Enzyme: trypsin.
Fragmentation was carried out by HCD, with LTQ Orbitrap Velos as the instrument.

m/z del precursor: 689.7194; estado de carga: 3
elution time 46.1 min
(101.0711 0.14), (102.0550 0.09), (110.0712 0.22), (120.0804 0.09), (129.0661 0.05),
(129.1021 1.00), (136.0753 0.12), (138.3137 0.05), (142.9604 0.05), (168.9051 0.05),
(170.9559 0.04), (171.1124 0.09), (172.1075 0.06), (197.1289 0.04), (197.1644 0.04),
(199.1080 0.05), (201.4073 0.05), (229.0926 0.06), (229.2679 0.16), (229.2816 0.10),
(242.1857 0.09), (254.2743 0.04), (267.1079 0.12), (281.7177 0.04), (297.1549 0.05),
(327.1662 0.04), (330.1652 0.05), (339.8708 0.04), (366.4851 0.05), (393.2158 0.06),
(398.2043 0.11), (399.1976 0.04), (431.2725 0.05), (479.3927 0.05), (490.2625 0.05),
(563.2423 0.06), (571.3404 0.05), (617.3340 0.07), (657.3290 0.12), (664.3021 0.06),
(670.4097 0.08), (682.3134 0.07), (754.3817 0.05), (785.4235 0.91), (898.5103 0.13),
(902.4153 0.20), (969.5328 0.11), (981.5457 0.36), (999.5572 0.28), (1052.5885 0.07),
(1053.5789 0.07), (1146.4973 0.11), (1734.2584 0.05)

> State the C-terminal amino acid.
K, that is, lysine.

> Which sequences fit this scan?
LKSELVANNVTLPAGEQRK (firm, 99%)

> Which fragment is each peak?
  431.2725 y3
  617.3340 y5
  785.4235 y7
  393.2158 y7^2+
  898.5103 y8
  999.5572 y9
  242.1857 b2
  571.3404 b5
  670.4097 b6
  969.5328 b9
  129.1021 y1-H2O
  981.5457 y9-H2O
  330.1652 SEL internal
  399.1976 VANN internal
  101.0711 imm(Q)
  102.0550 imm(E)